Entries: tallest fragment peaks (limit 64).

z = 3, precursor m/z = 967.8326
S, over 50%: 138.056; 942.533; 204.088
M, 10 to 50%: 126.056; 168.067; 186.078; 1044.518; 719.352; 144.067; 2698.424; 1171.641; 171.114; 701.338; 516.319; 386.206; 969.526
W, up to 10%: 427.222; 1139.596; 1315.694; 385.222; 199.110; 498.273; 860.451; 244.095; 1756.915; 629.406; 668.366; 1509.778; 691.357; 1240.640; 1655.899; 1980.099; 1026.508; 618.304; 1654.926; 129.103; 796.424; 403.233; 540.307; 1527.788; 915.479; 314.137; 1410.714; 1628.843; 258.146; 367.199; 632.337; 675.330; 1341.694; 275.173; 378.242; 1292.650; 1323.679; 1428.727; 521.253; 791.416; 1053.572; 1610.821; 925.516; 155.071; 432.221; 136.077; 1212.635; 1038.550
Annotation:
275.173,y2 +QK
403.233,y3 +Q
516.319,y4 +L
629.406,y5 +L
942.533,y8 +PSE
1171.641,y10 +TQ
1654.926,y15
1980.099,y18 +PVE
199.110,b2 +TP
719.352,b7
915.479,b9 +PV
1044.518,b10 +E
1240.640,b12 +PV
1341.694,b13 +T
1428.727,b14 +S
1527.788,b15 +V
1628.843,b16 +T
1756.915,b17 +Q
1212.635,b23++
129.103,y1-H2O
258.146,y2-NH3
385.222,y3-H2O
386.206,y3-NH3
925.516,y8-NH3
1053.572,y9-NH3
701.338,b7-H2O
1026.508,b10-H2O
1323.679,b13-H2O
1410.714,b14-H2O
1509.778,b15-H2O
1610.821,b16-H2O
1139.596,b22-H2O++
171.114,a2
691.357,a7
138.056,ox HexNAc fragment
144.067,ox HexNAc fragment
168.067,ox HexNAc-2H2O
186.078,ox HexNAc-H2O
204.088,ox HexNAc
2698.424,Y0
314.137,PSE internal
367.199,PPTA internal
427.222,EPVT internal
521.253,PTANH internal
540.307,PSELL internal
618.304,PPTANH internal
668.366,PSELLQ internal
Top candidate: TPPTANHPVEPVTSVTQPSELLQQK with O-linked sugar of composition HexNAc1 (+203.079 Da) (unlocalised)
Estimated confidence: 90%
Other candidates: none in contention
Neutral mass: 2900.476 Da

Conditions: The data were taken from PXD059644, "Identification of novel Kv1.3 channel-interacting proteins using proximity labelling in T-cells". This one is from Homo sapiens. Peptides were generated by digestion with trypsin. Measurements were performed with Q Exactive as the instrument. Where isotope peaks gave a fragment's charge, it was converted to its singly charged m/z.